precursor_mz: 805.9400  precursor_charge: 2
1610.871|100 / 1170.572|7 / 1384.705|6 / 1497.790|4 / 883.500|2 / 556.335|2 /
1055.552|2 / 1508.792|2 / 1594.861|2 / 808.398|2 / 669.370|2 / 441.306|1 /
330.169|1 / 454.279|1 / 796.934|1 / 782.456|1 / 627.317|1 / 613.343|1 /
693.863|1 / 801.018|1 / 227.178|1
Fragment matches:
m/z 454.28: y4
m/z 669.37: y6 +SQ
m/z 782.46: y7 +L
m/z 883.50: y8 +T
m/z 1055.55: y10 +GD
m/z 1170.57: y11 +D
m/z 1384.71: y12 +K[hydroxyisobutyryl]
m/z 1497.79: y13 +L
m/z 227.18: b2 +IL
m/z 441.31: b3 +K[hydroxyisobutyryl]
m/z 556.34: b4 +D
m/z 796.93: p-H2O++
m/z 1610.87: p
m/z 330.17: int DTL
Leading candidate: ILK[hydroxyisobutyryl]DGDTLSQHGIK 90%
PTMs: hydroxyisobutyrylation on K3
Elemental formula: C70H119N19O24
Mass error: -1.3 ppm
Matched intensity: 93%
Bonds covered: 8 of 13
Source protein: Ubiquilin-4 (Ubqln4, Q99NB8)
Location: 60-73
Protein's organism: Mus musculus
Precursor neutral mass: 1609.865 Da
Residues the ladder does not order: G5-D6, S9-Q10, H11-K14

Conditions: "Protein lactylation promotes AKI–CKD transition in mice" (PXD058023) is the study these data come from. In terms of species, the sample is from Mus musculus. Sample conditions: material: kidney. The proteins were cleaved with trypsin. The instrument in this experiment was timsTOF Pro. Charge deconvolution was applied to those fragments whose charge was readable.